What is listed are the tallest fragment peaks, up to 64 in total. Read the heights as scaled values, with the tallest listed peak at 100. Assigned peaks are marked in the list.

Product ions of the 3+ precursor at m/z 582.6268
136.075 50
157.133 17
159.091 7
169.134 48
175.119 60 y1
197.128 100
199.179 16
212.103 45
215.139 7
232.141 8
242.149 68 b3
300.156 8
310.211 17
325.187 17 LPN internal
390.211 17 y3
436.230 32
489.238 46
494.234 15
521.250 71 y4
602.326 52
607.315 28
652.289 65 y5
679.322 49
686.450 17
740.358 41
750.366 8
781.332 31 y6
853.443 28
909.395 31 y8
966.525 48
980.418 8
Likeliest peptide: AGLLPNLSAGAEMMNTR
ID confidence: confident
Modified residues: none; Chemical formula: C72H124N22O24S2; Theoretical neutral mass: 1744.8600 Da; Intensity explained: 34%; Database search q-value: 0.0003; From protein: Outer membrane efflux protein (PP_4923, Q88DA4); Protein's organism: Pseudomonas putida; Neutral mass: 1744.859 Da; Stretches of unproven order: A1-L3, L4-A9, G10-A11, N15-T16

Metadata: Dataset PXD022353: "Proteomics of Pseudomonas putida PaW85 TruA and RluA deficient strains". In terms of species, the sample is from Pseudomonas putida KT2440. Sample conditions: strain: PaW85 (KT2440 isogenic); material: whole cells; genotype: truA deletion; medium: M9 glucose + casamino acids; time: mid-log phase. Peptides were generated by digestion with trypsin. Instrument | LTQ Orbitrap XL.